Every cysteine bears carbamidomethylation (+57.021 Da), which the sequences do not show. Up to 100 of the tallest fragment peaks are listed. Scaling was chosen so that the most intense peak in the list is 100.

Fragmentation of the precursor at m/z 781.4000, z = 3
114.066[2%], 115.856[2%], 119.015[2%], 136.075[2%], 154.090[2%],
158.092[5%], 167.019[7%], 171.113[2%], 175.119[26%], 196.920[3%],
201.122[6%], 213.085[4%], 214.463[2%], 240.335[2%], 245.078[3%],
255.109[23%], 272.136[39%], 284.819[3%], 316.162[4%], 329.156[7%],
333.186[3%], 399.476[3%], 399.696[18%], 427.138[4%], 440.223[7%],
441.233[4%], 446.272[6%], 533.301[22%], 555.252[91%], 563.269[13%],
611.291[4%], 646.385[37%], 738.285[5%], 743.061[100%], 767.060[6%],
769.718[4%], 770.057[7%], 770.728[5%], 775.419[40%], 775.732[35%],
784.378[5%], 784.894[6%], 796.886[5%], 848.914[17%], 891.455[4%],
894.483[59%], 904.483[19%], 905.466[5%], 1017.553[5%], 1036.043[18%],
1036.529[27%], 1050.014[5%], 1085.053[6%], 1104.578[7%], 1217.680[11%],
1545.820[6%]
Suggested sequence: DRGPESRPTELSLEELSISAR
Match probability: 99%
Monoisotopic mass: 2341.1874 Da
Bond coverage: 15 of 20
From protein: Calcineurin-binding protein cabin-1 (CABIN1, Q9Y6J0)
Location: 1787-1807
Precursor neutral mass: 2341.178 Da
Residues whose order the peaks leave open: P4-E5, S6-R7, P8-E10, S19-A20
Matched peaks: 158.092 = y1-NH3; 175.119 = y1; 201.122 = internal LS; 255.109 = b2-NH3; 272.136 = b2; 316.162 = y3-NH3; 329.156 = b3; 333.186 = y3; 399.696 = b7++; 440.223 = internal RGPE; 441.233 = internal PTEL; 446.272 = y4; 533.301 = y5; 555.252 = b5; 563.269 = b10++; 611.291 = b11-NH3++; 646.385 = y6; 743.061 = y20+++; 775.419 = y7; 775.732 = prec-NH3+++; 784.378 = b14++; 848.914 = b15++; 894.483 = y16++; 904.483 = y8; 905.466 = b16++; 1017.553 = y9; 1036.043 = y19++; 1104.578 = y10; 1217.680 = y11

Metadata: Organism of origin: Homo sapiens. Peptides were produced with trypsin as the protease. Ion dissociation was performed by HCD.